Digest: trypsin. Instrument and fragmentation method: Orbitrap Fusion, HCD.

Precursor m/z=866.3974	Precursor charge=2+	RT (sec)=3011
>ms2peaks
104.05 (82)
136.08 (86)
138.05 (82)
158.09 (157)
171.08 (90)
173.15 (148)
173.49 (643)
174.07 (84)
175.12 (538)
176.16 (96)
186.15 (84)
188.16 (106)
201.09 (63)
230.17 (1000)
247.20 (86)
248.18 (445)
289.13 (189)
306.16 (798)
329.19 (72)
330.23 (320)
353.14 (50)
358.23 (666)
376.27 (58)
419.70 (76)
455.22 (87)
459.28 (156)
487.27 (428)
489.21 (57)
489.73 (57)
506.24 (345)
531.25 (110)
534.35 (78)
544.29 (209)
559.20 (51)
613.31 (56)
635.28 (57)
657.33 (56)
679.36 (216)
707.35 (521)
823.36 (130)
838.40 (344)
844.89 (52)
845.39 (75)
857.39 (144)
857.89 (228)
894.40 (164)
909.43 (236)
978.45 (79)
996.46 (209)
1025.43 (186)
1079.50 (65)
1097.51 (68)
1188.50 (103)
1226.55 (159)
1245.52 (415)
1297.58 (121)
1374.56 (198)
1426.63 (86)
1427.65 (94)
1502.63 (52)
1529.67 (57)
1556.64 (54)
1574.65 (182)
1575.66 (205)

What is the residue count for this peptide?
Its length is 13 residues.

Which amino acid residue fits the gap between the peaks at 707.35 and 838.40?
The difference is 131.05, which corresponds to methionine (M), residue mass 131.04.

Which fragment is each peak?
y1 +R 175.12
y2 +M 306.16
y4 +AE 506.24
y5 +E 635.28
y7 +ST 823.36
y8 +A 894.40
y9 +M 1025.43
y10 +Y 1188.50
y11 +G 1245.52
y12 +E 1374.56
b1 +[TMT6plex]-Q 358.23
b2 +E 487.27
b3 +G 544.29
b4 +Y 707.35
b5 +M 838.40
b6 +A 909.43
b7 +S 996.46
b8 +T 1097.51
b9 +E 1226.55
b10 +A 1297.58
b11 +E 1426.63
y1-17 158.09
y2-17 289.13
y4-17 489.21
b7-18 978.45
b8-18 1079.50
a1 330.23
a2 459.28
a4 679.36
precursor-18(2+) 857.39
precursor-17(2+) 857.89
internal-EA 201.09
immonium M 104.05
immonium Y 136.08
cleaved tag 230.17

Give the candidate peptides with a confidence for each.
{"[TMT6plex]-QEGYMASTEAEMR": "very high"}